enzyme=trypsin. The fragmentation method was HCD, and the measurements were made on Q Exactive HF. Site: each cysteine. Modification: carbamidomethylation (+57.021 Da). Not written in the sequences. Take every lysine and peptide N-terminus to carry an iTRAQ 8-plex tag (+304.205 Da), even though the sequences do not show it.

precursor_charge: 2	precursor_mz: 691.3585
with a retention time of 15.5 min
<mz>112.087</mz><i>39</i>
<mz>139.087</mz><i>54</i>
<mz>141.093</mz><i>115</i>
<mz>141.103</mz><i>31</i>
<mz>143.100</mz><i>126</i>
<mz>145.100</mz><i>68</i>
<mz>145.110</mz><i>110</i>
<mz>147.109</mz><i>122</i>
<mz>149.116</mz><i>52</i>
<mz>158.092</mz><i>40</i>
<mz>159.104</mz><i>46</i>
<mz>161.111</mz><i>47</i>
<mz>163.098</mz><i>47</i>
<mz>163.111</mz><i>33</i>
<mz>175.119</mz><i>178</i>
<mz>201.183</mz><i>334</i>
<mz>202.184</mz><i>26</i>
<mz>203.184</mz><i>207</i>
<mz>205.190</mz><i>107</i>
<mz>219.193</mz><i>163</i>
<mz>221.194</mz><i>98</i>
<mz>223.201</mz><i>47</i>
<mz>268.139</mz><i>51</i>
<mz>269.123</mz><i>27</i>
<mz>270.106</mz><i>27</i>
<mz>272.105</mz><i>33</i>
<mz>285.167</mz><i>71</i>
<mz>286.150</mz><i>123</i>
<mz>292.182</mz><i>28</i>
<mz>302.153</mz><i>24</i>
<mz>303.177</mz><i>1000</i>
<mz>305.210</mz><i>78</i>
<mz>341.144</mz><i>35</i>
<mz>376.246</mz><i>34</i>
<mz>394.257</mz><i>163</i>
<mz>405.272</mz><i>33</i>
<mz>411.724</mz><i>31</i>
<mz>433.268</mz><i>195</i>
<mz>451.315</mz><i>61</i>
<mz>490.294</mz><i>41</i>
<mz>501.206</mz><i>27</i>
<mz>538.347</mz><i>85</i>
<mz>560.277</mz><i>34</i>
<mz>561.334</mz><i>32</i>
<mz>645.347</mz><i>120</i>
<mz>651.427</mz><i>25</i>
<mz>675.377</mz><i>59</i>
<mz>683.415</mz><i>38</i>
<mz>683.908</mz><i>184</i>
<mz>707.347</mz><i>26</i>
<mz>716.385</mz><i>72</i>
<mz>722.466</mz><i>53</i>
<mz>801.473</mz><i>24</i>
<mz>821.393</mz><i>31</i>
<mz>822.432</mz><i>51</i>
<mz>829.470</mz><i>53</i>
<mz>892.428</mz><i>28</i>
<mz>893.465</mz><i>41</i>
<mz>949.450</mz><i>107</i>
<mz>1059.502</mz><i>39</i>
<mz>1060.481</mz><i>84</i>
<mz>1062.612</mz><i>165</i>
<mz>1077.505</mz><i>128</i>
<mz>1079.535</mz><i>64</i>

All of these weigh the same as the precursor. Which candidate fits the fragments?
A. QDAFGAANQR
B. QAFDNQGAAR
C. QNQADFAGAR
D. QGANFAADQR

D; QGANFAADQR.

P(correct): 0.99
Peak annotations:
* 303.18 = y2
* 433.27 = b1
* 175.12 = y1
* 286.15 = y2-NH3
* 949.45 = y9
* 305.21 = tag ion
* 285.17 = y2-H2O
* 1079.54 = b8
* 675.38 = b4
* 822.43 = b5
* 490.29 = b2
* 893.47 = b6
* 158.09 = y1-NH3
* 112.09 = Imm-R-NH3
* 560.28 = y5
* 405.27 = a1
* 561.33 = b3
* 821.39 = y7
* 892.43 = y8
* 707.35 = y6